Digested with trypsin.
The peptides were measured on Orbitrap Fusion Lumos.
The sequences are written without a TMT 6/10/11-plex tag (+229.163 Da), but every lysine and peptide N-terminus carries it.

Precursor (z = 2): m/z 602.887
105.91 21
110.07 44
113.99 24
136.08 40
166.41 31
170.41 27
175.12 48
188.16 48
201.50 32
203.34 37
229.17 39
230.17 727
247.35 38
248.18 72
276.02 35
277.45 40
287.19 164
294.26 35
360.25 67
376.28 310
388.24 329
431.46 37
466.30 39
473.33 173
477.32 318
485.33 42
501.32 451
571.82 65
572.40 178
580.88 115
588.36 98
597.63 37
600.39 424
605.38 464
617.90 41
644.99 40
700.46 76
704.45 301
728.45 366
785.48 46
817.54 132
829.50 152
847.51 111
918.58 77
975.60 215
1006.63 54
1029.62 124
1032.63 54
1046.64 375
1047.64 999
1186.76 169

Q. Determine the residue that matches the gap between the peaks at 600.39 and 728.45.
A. Measured gap 128.06 versus residue mass 128.06: a match to glutamine (Q).

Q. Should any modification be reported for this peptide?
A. No, none.

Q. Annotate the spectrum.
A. tag ion at 230.17, y3 at 605.38, b3 at 501.32, b4 at 600.39, b5 at 728.45, b2 at 388.24, y2 at 477.32, y1 at 376.28, y4 at 704.45, a4 at 572.40, a3 at 473.33, b1 at 287.19, b6 at 829.50, y5 at 817.54, y3-NH3 at 588.36, y6 at 918.58, a5 at 700.46, a2 at 360.25

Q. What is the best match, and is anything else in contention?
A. GTLVQTK [99%]

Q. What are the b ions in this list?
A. b1, b2, b3, b4, b5 and b6.